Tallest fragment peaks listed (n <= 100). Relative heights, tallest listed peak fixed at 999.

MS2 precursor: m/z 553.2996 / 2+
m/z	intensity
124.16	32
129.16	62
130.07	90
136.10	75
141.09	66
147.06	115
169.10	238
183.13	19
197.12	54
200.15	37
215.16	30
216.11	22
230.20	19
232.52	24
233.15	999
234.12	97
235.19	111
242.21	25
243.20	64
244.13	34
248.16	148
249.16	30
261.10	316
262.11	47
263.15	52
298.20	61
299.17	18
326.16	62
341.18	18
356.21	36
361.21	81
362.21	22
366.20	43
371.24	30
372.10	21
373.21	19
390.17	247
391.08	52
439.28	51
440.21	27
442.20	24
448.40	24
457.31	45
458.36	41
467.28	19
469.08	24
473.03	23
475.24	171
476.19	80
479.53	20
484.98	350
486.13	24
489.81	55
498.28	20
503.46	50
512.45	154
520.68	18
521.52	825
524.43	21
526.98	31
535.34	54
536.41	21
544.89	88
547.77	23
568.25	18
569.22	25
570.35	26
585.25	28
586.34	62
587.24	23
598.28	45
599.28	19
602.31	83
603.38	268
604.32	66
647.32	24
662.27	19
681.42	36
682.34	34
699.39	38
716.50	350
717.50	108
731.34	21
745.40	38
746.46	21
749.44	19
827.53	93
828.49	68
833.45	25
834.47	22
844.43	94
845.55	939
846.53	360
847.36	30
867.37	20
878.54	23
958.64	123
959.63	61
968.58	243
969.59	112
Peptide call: M(+15.99)IEIQNLTK
Certainty: 99%
Modifications: oxidation on M1; Elemental formula: C47H84N12O16S; Matched intensity: 52%; Bonds covered: 8 of 8; From protein: ABC transporter related (Ccel_0295, B8I5A2); Observed mass: 1104.585 Da
Matched peaks: y1-NH3 = 130.07, y1 = 147.06, a2 = 233.15, b2-H2O = 243.20, y2 = 248.16, b2 = 261.10, y3 = 361.21, b3 = 390.17, b3 isotope = 391.08, y4-H2O = 457.31, y4 = 475.24, y5-NH3 = 586.34, y5-NH3 isotope = 587.24, y5 = 603.38, y5 isotope = 604.32, y6-NH3 = 699.39, y6 = 716.50, y6 isotope = 717.50, b6 = 745.40, b6 isotope = 746.46, y7-H2O = 827.53, y7 = 845.55, y7 isotope = 846.53, y8 = 958.64, y8 isotope = 959.63

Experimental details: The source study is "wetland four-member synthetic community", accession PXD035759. Proteins were proteolysed with trypsin. Instrument: LTQ Orbitrap Elite (fragmentation by HCD). Fragment masses are of low resolution, good to about 0.5 m/z.